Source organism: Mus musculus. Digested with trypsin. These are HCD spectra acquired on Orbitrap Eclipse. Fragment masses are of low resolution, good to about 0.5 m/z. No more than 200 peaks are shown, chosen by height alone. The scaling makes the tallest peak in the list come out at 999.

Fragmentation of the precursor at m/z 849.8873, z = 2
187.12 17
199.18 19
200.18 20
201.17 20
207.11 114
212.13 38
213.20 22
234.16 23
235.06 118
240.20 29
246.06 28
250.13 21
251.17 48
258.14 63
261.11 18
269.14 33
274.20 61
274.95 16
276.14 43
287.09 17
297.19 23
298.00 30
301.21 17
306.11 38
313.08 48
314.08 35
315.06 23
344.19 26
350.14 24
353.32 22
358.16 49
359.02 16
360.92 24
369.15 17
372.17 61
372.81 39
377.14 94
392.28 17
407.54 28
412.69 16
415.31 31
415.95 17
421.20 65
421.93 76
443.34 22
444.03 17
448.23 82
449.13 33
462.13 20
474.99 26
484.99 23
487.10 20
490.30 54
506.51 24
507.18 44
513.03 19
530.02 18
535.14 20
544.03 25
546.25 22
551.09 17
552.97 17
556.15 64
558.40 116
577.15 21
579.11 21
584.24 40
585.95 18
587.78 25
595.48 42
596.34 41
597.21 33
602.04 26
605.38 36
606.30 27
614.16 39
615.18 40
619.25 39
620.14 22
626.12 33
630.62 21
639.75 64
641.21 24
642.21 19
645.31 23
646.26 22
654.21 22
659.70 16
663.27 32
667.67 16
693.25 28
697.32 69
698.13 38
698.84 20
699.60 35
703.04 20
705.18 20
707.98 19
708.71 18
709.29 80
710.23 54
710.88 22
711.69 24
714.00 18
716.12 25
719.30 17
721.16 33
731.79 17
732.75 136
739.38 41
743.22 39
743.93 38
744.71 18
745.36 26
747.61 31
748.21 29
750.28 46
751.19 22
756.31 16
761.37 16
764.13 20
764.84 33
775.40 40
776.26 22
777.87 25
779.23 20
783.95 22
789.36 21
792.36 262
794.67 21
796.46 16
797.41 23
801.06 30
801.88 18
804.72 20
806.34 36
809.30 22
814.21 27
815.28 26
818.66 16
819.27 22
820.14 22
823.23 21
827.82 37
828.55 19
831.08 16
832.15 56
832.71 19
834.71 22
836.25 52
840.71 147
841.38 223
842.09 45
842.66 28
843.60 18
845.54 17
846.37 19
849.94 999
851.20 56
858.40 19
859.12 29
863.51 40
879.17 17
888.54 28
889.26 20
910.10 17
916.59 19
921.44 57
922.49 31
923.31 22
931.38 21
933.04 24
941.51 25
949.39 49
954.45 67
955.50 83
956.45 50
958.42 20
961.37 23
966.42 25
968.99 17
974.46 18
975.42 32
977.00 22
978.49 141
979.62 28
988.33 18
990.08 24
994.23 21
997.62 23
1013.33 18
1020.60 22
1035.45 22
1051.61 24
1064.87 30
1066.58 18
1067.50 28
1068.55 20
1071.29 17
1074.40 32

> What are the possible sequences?
* AYADYHDLMEITEK (very strong, 99%)

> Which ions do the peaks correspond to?
840.71 = p-H2O(2+), 978.49 = y8, 732.75 = y12(2+), 235.06 = b2, 558.40 = y9(2+), 207.11 = a2, 377.14 = y3, 421.20 = b4, 490.30 = y4, 836.25 = b7, 949.39 = b8, 750.28 = y6, 276.14 = y2, 584.24 = b5, 863.51 = y7, 619.25 = y5, 306.11 = b3, 721.16 = b6, 979.62 = y8+i, 693.25 = a6, 751.19 = y6+i, 931.38 = b8-H2O, 846.37 = y7-NH3